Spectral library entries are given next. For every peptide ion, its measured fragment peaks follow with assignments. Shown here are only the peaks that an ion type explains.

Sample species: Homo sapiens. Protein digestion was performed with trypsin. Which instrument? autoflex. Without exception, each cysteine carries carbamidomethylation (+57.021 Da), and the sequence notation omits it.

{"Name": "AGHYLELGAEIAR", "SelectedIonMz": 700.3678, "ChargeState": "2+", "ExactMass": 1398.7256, "ions": [[971.541, 999, "y9"], [858.464, 907, "y8"], [542.272, 650, "b5"], [1135.617, 455, "y10 13C"], [729.420, 453, "y7"], [266.122, 401, "b3"], [1134.613, 325, "y10"], [429.194, 212, "b4"], [636.338, 198, "y11 2+"], [616.348, 196, "y6"], [691.370, 187, "p-H2O 2+"], [691.851, 164, "p-NH3 2+"], [784.392, 163, "b7"], [671.306, 146, "b6"]]}
Assignment confidence: very high, 99%

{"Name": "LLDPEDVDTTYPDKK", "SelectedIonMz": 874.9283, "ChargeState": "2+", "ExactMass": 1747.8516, "ions": [[704.831, 999, "y12 2+ 13C"], [704.327, 968, "y12 2+"], [487.285, 389, "y4"], [650.348, 353, "y5"], [761.845, 276, "y13 2+"], [866.427, 274, "p-NH3 2+"], [683.321, 254, "b6"], [782.398, 160, "b7"], [865.926, 140, "p-H2O 2+"], [1181.576, 120, "y10"], [1407.667, 108, "y12"], [818.380, 108, "y14 2+"], [275.207, 97, "y2"]]}
Assignment confidence: very high, 99%